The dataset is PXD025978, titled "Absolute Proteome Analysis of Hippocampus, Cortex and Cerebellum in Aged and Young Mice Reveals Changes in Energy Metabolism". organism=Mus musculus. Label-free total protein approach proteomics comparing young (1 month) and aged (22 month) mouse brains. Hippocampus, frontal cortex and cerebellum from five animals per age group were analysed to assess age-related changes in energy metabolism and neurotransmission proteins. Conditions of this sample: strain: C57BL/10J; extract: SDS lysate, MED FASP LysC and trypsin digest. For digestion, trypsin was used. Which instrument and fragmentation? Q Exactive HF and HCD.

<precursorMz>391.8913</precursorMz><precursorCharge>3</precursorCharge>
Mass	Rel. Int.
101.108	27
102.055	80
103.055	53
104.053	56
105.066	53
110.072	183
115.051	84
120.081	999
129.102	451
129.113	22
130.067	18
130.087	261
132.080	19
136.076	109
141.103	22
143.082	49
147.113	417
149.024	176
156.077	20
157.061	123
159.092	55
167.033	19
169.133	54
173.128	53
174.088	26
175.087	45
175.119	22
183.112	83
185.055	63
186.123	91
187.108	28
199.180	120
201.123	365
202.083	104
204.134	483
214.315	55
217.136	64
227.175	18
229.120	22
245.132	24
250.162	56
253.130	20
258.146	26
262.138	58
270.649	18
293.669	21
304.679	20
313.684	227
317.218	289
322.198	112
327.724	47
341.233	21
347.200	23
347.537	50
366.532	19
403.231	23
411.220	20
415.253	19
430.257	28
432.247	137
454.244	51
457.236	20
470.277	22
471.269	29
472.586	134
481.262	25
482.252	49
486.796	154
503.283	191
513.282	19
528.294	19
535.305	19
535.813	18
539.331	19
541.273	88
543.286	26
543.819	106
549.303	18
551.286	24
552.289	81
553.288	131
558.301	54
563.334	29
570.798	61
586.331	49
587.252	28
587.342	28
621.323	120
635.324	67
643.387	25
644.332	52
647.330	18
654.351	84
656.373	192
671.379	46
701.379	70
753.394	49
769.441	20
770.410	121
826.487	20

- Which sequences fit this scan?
  1. SNLRSLADIGK (99%)

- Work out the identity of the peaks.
  imm(K)	101.108
y1-H2O	129.102
imm(R)	129.113
y1-NH3	130.087
y1	147.113
a2	174.088
b2-NH3	185.055
y2-H2O	186.123
y2-NH3	187.108
b2	202.083
y2	204.134
b5-H2O 2+	270.649
y3	317.218
y8 2+	430.257
y4	432.247
b4-NH3	454.244
b4	471.269
y9 2+	486.796
y5	503.283
y10-NH3 2+	535.305
b5-NH3	541.273
y10 2+	543.819
b5	558.301
a6	643.387
b6-NH3	654.351
b6	671.379

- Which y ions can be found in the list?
  y1, y2, y3, y4, y5, y8, y9 and y10.

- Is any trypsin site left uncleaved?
  Yes: after R4 (1 in all).

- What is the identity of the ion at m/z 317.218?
  m/z 317.218 is due to y3, that is, the last 3 residues (IGK), charge 1+.

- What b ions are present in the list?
  b2, b4, b5 and b6.